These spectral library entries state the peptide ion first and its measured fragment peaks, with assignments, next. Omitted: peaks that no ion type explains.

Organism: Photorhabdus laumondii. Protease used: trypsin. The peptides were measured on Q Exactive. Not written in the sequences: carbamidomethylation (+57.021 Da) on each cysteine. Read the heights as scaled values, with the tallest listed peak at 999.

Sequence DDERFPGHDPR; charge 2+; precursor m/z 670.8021
175.119 56 y(1)
254.161 17 y(2)-H2O
255.145 27 y(2)-NH3
272.172 999 y(2)
407.168 14 int(PGHD)
516.208 13 b(4)
555.776 46 y(9)^2
662.293 12 parent-NH3^2
663.275 11 b(5)
954.409 32 b(8)
1052.405 21 b(9)-NH3
1069.434 478 b(9)
How sure: 0.99

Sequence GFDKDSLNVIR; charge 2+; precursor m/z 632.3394
120.081 241 Imm-F
175.119 365 y(1)
177.103 648 a(2)
205.097 242 b(2)
244.129 327 int(DK)
288.203 115 y(2)
320.125 93 b(3)
359.157 65 int(DKD)
387.272 71 y(3)
472.781 332 y(8)^2
501.316 169 y(4)
530.295 325 y(9)^2
563.248 121 b(5)
603.829 87 y(10)^2
614.401 130 y(5)
623.332 109 parent-H2O^2
623.833 113 parent-H2O^2 iso1
701.431 544 y(6)
816.459 999 y(7)
944.559 191 y(8)
1059.582 248 y(9)
How sure: 0.99

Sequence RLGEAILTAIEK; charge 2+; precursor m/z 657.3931
102.056 185 Imm-E
129.103 672 y(1)-H2O
130.087 417 y(1)-NH3
147.113 917 y(1)
185.129 63 int(AI)
197.129 136 int(LT-H2O)
215.139 322 int(LT)
243.134 242 int(IE)
258.145 689 y(2)-H2O
276.156 711 y(2)
300.155 156 int(LGE)
377.236 105 b(7)^2
389.240 281 y(3)
418.754 609 b(8)-H2O^2
427.758 246 b(8)^2
454.272 638 b(9)-H2O^2
456.257 82 b(4)
460.277 169 y(4)
561.327 123 y(5)
640.379 270 b(6)
648.389 216 parent-H2O^2
648.885 367 parent-NH3^2
725.467 82 a(7)
753.463 291 b(7)
836.501 200 b(8)-H2O
854.511 249 b(8)
897.554 176 a(9)
925.548 999 b(9)
1010.636 381 a(10)
1038.631 788 b(10)
1139.679 140 y(11)-H2O
1167.677 566 b(11)
How sure: 0.99

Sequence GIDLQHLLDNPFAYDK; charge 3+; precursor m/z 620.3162
129.103 104 y(1)-H2O
130.086 76 y(1)-NH3
136.076 85 Imm-Y
143.118 999 a(2)
147.113 142 y(1)
171.113 221 b(2)
201.124 87 int(ID-CO)
217.134 50 int(PF-CO)
229.119 71 int(ID)
245.130 42 int(PF)
251.151 46 int(HL)
262.140 212 y(2)
286.140 110 b(3)
316.168 61 int(PFA)
370.685 110 y(6)^2
379.209 46 int(LQH)
425.204 150 y(3)
494.235 137 int(DLQH)
496.240 175 y(4)
643.311 126 y(5)
664.343 47 b(6)
666.833 99 y(11)^2
721.864 35 y(12)-H2O^2
722.357 53 y(6)-H2O
740.361 246 y(6)
777.430 70 b(7)
844.921 185 y(14)^2
845.411 209 y(14)^2 iso1
854.406 84 y(7)
890.515 42 b(8)
969.429 87 y(8)
1005.537 36 b(9)
1006.548 36 b(9) iso1
1082.520 120 y(9)
1119.588 42 b(10)
1195.607 100 y(10)
1332.660 68 y(11)
How sure: 0.99